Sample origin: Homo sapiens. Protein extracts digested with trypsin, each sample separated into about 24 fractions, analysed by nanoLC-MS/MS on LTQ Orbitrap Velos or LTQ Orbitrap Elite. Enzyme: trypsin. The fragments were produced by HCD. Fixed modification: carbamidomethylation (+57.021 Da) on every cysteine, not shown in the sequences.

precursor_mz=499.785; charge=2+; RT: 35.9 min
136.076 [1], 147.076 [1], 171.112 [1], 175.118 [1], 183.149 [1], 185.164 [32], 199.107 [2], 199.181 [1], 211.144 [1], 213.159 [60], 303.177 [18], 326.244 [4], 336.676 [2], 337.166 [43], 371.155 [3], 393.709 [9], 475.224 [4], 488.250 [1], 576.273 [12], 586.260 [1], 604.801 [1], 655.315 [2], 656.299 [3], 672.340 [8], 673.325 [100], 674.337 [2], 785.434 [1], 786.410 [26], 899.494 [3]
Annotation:
y1 +R: 175.12
y2 +Q: 303.18
y4 +GN(deam): 475.22
y5 +T: 576.27
y6 +P: 673.33
y6++: 337.17
y7 +L: 786.41
y7++: 393.71
y8 +L: 899.49
b2 +VL: 213.16
b3 +L: 326.24
y6-H2O: 655.32
y6-NH3: 656.30
a2: 185.16
int. PT-CO: 171.11
int. LP-CO: 183.15
int. PT: 199.11
int. LP: 211.14
int. PTGN(deam): 371.16
Suggested sequence: VLLPTGN(deam)QR
Confidence: 95%
Formula: C43H75N13O14 | Theoretical neutral mass: 997.5556 Da | Source protein: Smoothelin (SMTN, P53814) | Measured neutral mass: 997.555 Da | Order not shown by the fragments: G6-N7